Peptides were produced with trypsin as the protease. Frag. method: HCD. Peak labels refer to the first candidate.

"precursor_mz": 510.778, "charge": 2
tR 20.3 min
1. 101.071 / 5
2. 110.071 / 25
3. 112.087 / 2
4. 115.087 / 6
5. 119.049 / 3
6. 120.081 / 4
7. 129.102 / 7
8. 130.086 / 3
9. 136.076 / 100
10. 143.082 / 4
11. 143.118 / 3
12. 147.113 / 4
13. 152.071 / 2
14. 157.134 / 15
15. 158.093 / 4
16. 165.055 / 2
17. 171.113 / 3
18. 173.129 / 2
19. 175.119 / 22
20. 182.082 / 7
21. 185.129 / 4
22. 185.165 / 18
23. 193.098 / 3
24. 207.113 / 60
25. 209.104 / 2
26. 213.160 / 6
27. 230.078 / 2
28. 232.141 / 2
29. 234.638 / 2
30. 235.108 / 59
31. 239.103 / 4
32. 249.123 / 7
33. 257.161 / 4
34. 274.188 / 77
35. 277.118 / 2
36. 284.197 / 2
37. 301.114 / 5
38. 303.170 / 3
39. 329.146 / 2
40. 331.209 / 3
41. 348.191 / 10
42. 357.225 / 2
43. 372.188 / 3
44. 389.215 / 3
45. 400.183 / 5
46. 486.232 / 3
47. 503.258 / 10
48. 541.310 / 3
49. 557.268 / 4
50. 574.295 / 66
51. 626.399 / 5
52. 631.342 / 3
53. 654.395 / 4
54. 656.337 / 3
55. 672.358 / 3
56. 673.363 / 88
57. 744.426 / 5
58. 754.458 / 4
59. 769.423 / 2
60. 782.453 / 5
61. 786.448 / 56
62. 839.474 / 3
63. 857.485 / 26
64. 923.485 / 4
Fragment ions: 175.119 (y(1) +R), 274.188 (y(2) +V), 389.215 (y(3) +D), 503.258 (y(4) +N), 574.295 (y(5) +A), 673.363 (y(6) +V), 786.448 (y(7) +I), 857.485 (y(8) +A), 235.108 (b(2) +YA), 348.191 (b(3) +I), 158.093 (y(1)-NH3), 257.161 (y(2)-NH3), 372.188 (y(3)-NH3), 486.232 (y(4)-NH3), 557.268 (y(5)-NH3), 656.337 (y(6)-NH3), 769.423 (y(7)-NH3), 839.474 (y(8)-H2O), 207.113 (a(2)), 143.118 (VA-CO internal), 157.134 (AI-CO internal), 171.113 (VA internal), 185.129 (AI internal), 185.165 (IV-CO internal), 213.160 (IV internal), 230.078 (ND internal), 284.197 (AIV internal), 301.114 (AND internal), 329.146 (NDV internal), 400.183 (VAND internal), 112.087 (immonium R-NH3), 136.076 (immonium Y)
Best match: YAIVANDVR (almost certain, 99%)
PTMs: none | Theoretical neutral mass: 1019.5400 Da | Backbone bonds with an ion: 8 of 8 | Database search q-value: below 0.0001 | Neutral mass: 1019.541 Da